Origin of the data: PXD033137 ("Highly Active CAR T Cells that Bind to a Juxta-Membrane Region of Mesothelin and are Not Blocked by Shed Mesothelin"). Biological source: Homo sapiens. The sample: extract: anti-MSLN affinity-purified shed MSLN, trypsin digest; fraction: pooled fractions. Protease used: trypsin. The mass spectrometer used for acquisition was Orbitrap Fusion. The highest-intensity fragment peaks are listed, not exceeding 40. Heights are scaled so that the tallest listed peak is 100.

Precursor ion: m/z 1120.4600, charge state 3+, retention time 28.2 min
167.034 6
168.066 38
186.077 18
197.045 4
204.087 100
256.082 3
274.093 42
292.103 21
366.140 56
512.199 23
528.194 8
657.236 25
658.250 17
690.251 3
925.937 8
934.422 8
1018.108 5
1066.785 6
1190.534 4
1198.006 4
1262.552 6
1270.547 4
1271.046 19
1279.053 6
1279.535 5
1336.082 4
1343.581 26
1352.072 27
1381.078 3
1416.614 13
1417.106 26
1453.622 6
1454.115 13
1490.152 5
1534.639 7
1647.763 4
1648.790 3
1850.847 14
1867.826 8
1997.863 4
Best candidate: unidentified
Neutral mass: 3358.358 Da